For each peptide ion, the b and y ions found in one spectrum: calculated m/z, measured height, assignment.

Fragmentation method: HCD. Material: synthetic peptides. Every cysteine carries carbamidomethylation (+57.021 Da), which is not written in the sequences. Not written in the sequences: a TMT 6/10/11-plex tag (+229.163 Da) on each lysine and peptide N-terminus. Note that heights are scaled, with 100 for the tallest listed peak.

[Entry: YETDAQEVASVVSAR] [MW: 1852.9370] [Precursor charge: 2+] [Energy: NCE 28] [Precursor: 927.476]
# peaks
	175.119  46 (y1)
	246.156  8 (y2)
	333.188  14 (y3)
	393.234  40 (b1)
	432.257  13 (y4)
	522.276  54 (b2)
	523.285  5 (y10++)
	618.357  11 (y6)
	623.324  20 (b3)
	689.394  15 (y7)
	738.351  100 (b4)
	788.462  28 (y8)
	809.388  16 (b5)
	917.505  16 (y9)
	937.446  17 (b6)
	1045.564  12 (y10)
	1066.489  33 (b7)
	1116.601  65 (y11)
	1165.557  16 (b8)
	1231.628  8 (y12)
	1236.595  11 (b9)
	1323.627  6 (b10)
	1332.675  22 (y13)
	1461.718  14 (y14)

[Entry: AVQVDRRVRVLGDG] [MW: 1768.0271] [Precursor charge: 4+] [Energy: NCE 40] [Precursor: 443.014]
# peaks
	191.066  18 (y2)
	248.088  3 (y3)
	301.207  100 (b1)
	343.209  44 (y9+++)
	352.215  6 (b7+++)
	361.172  1 (y4)
	385.238  1 (b8+++)
	400.276  57 (b2)
	436.259  4 (y8++)
	437.272  7 (b9+++)
	449.769  2 (b6++)
	457.260  2 (y12+++)
	470.295  3 (b10+++)
	490.283  4 (y13+++)
	507.989  3 (b11+++)
	514.310  10 (y9++)
	526.997  11 (b12+++)
	527.820  2 (b7++)
	528.334  33 (b3)
	565.339  2 (b13+++)
	571.823  2 (y10++)
	577.354  4 (b8++)
	616.341  3 (y6)
	627.403  6 (b4)
	715.410  7 (y7)
	742.430  41 (b5)

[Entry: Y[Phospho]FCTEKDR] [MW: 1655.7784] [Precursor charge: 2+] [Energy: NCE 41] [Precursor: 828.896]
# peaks
	175.119  100 (y1)
	290.146  8 (y2)
	473.200  40 (b1)
	592.800  4 (y7++)
	620.268  12 (b2)
	647.404  24 (y3)
	684.327  4 (b6++)
	741.841  20 (b7++)
	776.446  7 (y4)
	877.494  6 (y5)
	1037.525  6 (y6)
	1184.593  9 (y7)